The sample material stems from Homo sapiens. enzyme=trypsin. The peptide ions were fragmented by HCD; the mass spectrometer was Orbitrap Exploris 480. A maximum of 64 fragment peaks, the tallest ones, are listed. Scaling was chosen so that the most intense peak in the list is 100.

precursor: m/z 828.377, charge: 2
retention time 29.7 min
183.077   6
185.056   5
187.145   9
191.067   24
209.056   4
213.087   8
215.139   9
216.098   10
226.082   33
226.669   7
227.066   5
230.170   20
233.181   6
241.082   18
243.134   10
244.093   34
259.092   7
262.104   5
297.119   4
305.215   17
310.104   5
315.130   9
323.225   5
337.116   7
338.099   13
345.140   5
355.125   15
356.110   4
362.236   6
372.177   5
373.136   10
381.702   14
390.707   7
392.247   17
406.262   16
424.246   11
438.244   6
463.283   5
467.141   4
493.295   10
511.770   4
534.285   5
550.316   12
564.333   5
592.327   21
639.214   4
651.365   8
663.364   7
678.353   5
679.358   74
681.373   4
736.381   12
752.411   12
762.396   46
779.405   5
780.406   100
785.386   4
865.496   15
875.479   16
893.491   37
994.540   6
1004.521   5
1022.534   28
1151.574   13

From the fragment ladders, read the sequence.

The precursor appears at m/z 828.377 with charge 2+; its neutral mass is 1654.739 Da.

Stepping through the b ions from the N-terminus, beginning from a proton (1.007):
b1 406.262: +405.255 = T with the terminal +304.21
b2 493.295: +87.033 = S
b3 550.316: +57.021 = G
b4 679.358: +129.042 = E
b5 780.406: +101.048 = T
b6 893.491: +113.085 = L/I
b7 1022.534: +129.043 = E
b8 1151.574: +129.040 = E
Last b ion to whole peptide (MH+, less water): 486.16 = residues not identified by this step

That gives [TMTpro]-TSGETLEE{486.16}; these steps do not settle the rest. L is written for L/I.

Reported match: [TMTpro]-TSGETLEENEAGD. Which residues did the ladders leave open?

The gap of 486.16 is NEAGD, calculated 486.171.
Its calculated mass is 1654.749 Da, and the precursor gives 1654.739.

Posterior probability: 99%
Assigned peaks: {"int TL-CO": 187.145, "y2": 191.067, "int TL": 215.139, "int EE-H2O": 241.082, "int LE": 243.134, "y3-H2O": 244.093, "int EE": 259.092, "y3": 262.104, "int NEA-H2O": 297.119, "intact tag": 305.215, "int NEA": 315.130, "int LEE": 372.177, "y4-H2O": 373.136, "b1": 406.262, "b2": 493.295, "b3": 550.316, "a4": 651.365, "b4": 679.358, "a5": 752.411, "b5-H2O": 762.396, "b5": 780.406, "a6": 865.496, "b6-H2O": 875.479, "b6": 893.491, "a7": 994.540, "b7-H2O": 1004.521, "b7": 1022.534, "b8": 1151.574}